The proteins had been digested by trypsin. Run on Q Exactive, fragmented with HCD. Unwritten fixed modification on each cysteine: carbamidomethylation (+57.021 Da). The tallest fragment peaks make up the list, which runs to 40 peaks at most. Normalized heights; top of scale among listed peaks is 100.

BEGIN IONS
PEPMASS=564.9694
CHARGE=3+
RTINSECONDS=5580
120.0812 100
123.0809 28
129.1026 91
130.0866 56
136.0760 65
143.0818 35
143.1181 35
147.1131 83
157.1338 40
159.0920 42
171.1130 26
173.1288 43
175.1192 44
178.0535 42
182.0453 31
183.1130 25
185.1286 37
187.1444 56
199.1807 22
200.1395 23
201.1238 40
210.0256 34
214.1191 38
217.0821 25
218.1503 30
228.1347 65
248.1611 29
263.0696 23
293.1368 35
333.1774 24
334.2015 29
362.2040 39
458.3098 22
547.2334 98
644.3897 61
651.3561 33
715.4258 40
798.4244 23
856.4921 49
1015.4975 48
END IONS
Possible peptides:
1. GGIAAAVCHGPAGIVNTK (confidence 0.90)
Mods: only the fixed ones
Formula: C72H121N23O22S
Calculated mass: 1691.8777 Da
Cleavages seen: 5 of 17
Stretches of unproven order: G1-I3, A4-H9, G10-V15
Identified fragments:
129.1026  y1-H2O
130.0866  y1-NH3
147.1131  y1
200.1395  a3
214.1191  internal AAA
228.1347  b3
248.1611  y2
362.2040  y3
856.4921  y9